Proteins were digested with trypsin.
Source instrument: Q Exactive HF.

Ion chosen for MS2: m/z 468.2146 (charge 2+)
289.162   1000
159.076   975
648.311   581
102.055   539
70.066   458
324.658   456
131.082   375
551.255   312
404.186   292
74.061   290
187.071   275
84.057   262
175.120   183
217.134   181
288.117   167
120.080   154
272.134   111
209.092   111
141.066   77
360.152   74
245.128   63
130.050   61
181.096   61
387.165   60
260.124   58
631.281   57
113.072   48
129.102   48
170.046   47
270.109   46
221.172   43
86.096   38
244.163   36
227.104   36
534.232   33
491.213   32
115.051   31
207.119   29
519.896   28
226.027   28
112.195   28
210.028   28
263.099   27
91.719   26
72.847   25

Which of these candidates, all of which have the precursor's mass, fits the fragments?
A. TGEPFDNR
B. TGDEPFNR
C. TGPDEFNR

Answer: A

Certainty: firm, 99%
Annotation:
175.120	y1
289.162	y2
404.186	y3
551.255	y4
648.311	y5
324.658	y5++
159.076	b2
288.117	b3
272.134	y2-NH3
387.165	y3-NH3
534.232	y4-NH3
631.281	y5-NH3
141.066	b2-H2O
270.109	b3-H2O
74.061	a1
131.082	a2
260.124	a3
187.071	int(GE)
209.092	int(EP-H2O)
217.134	int(PF-CO)
227.104	int(EP)
245.128	int(PF)
360.152	int(PFD)
70.066	P immonium
102.055	E immonium
120.080	F immonium